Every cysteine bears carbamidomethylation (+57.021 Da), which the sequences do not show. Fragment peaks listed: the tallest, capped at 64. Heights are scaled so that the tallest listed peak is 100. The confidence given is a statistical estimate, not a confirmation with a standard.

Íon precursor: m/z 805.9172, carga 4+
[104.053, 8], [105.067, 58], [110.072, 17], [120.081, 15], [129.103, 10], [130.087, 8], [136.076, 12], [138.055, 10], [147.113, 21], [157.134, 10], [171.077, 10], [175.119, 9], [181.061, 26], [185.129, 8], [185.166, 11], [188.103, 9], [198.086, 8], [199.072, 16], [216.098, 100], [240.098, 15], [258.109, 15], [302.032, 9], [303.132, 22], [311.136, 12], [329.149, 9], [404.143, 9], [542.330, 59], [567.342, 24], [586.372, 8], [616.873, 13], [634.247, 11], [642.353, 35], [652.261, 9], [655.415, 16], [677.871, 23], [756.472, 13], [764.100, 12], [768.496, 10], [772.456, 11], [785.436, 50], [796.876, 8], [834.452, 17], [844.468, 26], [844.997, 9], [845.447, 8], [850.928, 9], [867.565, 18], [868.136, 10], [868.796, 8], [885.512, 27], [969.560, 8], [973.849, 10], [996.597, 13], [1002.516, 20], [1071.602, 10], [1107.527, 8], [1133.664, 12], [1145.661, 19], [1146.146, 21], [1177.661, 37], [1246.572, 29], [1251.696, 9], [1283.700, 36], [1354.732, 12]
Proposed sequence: SQSSNDTFPTAM[+15.9949]HIAAAIEVHEVLLPGLQK (highly likely, 90%)
PTMs: oxidation on M12 | Chemical formula: C141H226N38O46S | Monoisotopic mass: 3219.6234 Da | Error: +5.1 ppm | Cleavages seen: 14 of 29 | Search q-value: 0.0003 | Organism: Homo sapiens | Order taken from the database: S1-Q2, S4-D6, P9-M12, H13-E19, P26-Q29
Assigned peaks:
m/z 147.113: y1
m/z 542.330: y5
m/z 655.415: y6
m/z 768.496: y7
m/z 867.565: y8
m/z 996.597: y9
m/z 1133.664: y10
m/z 567.342: y10++
m/z 616.873: y11++
m/z 969.560: y18++
m/z 1177.661: y22++
m/z 785.436: y22+++
m/z 834.452: y23+++
m/z 868.136: y24+++
m/z 1002.516: y28+++
m/z 216.098: b2
m/z 303.132: b3
m/z 129.103: y1-H2O
m/z 130.087: y1-NH3
m/z 198.086: b2-H2O
m/z 199.072: b2-NH3
m/z 188.103: a2
m/z 157.134: int. IA-CO
m/z 185.129: int. IA
m/z 404.143: int. SSND
m/z 104.053: immonium M
m/z 110.072: immonium H
m/z 120.081: immonium F

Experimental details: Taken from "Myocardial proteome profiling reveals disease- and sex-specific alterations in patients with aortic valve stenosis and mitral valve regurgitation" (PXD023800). Sample: Homo sapiens. Sample details: run type: pooled QC; method: Q Exactive HF-X, label-free data-dependent acquisition, unfractionated. Proteins were proteolysed with trypsin. Fragmentation = HCD.